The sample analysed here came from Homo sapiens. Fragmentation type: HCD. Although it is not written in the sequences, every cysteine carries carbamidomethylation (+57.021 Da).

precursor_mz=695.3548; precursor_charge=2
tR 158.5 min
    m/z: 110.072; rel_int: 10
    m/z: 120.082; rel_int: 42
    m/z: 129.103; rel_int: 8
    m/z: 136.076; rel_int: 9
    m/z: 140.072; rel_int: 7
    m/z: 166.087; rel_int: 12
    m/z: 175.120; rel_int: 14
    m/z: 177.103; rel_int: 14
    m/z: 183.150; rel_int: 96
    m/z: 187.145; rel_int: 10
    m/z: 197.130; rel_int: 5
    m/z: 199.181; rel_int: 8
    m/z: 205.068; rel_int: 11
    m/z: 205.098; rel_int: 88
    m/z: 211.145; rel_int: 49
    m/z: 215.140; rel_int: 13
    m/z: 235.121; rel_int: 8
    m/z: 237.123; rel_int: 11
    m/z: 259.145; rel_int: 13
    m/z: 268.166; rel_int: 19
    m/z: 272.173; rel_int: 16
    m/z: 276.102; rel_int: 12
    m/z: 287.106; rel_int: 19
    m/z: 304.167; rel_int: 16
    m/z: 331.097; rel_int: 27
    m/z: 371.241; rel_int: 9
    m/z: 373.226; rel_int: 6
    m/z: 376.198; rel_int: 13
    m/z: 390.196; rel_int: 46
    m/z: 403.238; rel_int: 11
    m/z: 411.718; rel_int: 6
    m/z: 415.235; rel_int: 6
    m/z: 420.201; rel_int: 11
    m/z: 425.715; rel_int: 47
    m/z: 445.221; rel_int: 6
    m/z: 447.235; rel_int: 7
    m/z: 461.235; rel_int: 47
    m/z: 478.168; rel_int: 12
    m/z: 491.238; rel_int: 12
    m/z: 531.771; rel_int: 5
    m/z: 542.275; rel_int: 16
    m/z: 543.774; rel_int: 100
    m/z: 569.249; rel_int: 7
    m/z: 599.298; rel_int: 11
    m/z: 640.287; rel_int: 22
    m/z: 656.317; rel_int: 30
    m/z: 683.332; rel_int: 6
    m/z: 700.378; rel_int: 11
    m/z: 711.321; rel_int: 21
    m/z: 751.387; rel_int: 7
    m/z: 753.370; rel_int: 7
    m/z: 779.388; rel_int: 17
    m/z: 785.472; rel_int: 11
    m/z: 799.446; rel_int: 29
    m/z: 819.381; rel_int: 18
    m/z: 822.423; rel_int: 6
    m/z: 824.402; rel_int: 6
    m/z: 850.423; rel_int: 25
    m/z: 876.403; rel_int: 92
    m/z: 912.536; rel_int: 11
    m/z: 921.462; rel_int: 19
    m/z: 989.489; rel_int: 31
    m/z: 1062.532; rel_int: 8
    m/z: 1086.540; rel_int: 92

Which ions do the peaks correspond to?
166.087 y1 +F, 237.123 y2 +A, 445.221 y4 +HA, 542.275 y5 +P, 599.298 y6 +G, 656.317 y7 +G, 819.381 y8 +Y, 876.403 y9 +G, 989.489 y10 +L, 1086.540 y11 +P, 543.774 y11++, 205.098 b2 +FG, 304.167 b3 +V, 177.103 a2, 183.150 int. PL-CO, 197.130 int. VP, 211.145 int. PL, 235.121 int. PH, 268.166 int. PLG, 110.072 imm H, 120.082 imm F, 136.076 imm Y

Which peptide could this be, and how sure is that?
FGVPLGYGGPHAAF
Chance of being right: 99%
Not ruled out: nothing close